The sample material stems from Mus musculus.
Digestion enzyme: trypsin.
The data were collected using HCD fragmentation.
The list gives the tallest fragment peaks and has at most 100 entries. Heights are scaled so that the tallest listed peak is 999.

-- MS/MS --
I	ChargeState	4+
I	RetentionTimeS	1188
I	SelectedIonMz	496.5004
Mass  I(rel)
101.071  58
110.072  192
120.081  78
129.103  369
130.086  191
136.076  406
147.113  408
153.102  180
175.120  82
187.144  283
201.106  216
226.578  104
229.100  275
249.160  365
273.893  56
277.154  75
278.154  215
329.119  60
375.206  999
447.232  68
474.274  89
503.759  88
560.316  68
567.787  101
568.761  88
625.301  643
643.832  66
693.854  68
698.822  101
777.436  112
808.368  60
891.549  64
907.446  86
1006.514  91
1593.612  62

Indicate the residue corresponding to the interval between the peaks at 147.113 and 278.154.
A gap of 131.041 fits methionine (M), residue mass 131.040.

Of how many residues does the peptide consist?
It contains 16 residues.

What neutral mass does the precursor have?
It is 1981.972 Da, since (m/z − 1.00728) × 4 gives that value.

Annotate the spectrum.
147.113  y1 +K
278.154  y2 +M
375.206  y3 +P
474.274  y4 +V
277.154  b2 +LY
808.368  b6
907.446  b7 +V
1006.514  b8 +V
503.759  b8(2+)
567.787  b9(2+) +Q
625.301  b10(2+) +D
698.822  b11(2+) +M[Oxidation]
129.103  y1-18
130.086  y1-17
249.160  a2
201.106  PM-28 internal
229.100  PM internal
101.071  Imm-Q
110.072  Imm-H
136.076  Imm-Y

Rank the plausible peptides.
LYEQHHVVQDM[Oxidation]LVPMK (prob. 0.99)